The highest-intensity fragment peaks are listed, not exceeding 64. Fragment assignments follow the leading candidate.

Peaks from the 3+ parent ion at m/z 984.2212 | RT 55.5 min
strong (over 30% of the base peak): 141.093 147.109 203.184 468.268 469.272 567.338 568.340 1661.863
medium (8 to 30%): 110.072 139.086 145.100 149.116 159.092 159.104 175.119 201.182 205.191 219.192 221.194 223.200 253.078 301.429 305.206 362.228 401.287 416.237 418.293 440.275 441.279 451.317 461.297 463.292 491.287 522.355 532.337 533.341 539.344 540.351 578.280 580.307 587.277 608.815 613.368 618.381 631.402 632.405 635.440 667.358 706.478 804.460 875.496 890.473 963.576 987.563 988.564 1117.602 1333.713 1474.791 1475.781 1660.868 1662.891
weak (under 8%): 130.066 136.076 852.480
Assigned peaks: 159.092 -> immonium W, 451.317 -> y1, 522.355 -> y2, 618.381 -> b3, 635.440 -> y3, 706.478 -> y4, 804.460 -> b4, 875.496 -> b5, 963.576 -> y6, 1333.713 -> b10
Sequence: (itraq8)-EALWASNTGVLATAAQVQEALAK(itraq8)
Reliability: 90%
Precursor mass error: +1.1 ppm
Matched intensity: 11%
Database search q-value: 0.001
Specificity: one end was not made by the enzyme

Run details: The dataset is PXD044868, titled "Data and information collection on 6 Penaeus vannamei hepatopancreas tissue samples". Derived from Penaeus vannamei. Recorded for this sample: material: hepatopancreas; treatment: white spot syndrome virus infection; time: 12 h post infection. For digestion, trypsin was used. Source instrument: Q Exactive HF.